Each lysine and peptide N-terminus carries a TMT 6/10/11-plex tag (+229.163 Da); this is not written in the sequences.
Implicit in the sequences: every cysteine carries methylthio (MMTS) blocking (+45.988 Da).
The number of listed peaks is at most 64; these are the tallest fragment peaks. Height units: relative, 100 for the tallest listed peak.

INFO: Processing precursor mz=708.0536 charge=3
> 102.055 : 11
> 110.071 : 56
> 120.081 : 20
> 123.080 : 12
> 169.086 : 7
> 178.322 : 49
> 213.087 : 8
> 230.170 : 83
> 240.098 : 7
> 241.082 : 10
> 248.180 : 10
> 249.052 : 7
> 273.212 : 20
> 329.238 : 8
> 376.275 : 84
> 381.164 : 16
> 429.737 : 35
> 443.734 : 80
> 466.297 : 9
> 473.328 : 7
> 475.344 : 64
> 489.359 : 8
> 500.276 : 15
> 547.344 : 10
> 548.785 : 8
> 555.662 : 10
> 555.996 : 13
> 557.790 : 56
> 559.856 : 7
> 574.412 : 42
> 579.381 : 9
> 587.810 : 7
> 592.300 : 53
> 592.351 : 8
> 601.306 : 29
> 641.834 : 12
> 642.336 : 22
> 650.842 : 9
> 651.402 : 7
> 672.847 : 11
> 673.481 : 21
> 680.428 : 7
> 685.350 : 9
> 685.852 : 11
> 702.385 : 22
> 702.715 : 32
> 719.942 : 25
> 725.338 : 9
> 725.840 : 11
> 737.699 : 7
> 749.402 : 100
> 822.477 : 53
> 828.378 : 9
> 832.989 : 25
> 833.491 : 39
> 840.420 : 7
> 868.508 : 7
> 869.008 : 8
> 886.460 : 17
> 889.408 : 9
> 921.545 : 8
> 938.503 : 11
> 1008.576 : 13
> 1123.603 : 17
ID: FGISDHIDSVCVVVK
Confidence in the match: firm
Modifications: only the fixed ones
Theoretical neutral mass: 2121.1368 Da
Precursor error: +1.0 ppm
Cleavages seen: 11 of 14
Protein: Titin (Ttn, A2ASS6)
Protein positions: 28439-28453
Protein's organism: Mus musculus
Measured neutral mass: 2121.139 Da
Annotated peaks: y_1 376.275, y_2 475.344, y_3 574.412, y_4 673.481, y_5 822.477, y_6 921.545, y_7 1008.576, y_8 1123.603, b_3 547.344, b_5 749.402, b_6 886.460, b_6 2+ 443.734, b_7 2+ 500.276, b_8 2+ 557.790, b_9 2+ 601.306, b_10 2+ 650.842, b_11 2+ 725.338, b_8-H2O 2+ 548.785, b_9-H2O 2+ 592.300, b_10-H2O 2+ 641.834, immonium H 110.071, immonium F 120.081, cleaved tag 230.170, b_11 2+ iso1 725.840

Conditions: Material from Mus musculus was analysed. Experimental condition: strain: C57BL/6J; material: quadriceps muscle; extract: TiO2 phosphopeptide enrichment (acetyl-lysine flow-through); sex: male; mixed groups: young, aged, aged + Corylin, pooled reference. The protease here was trypsin. Recorded on Orbitrap Fusion Lumos.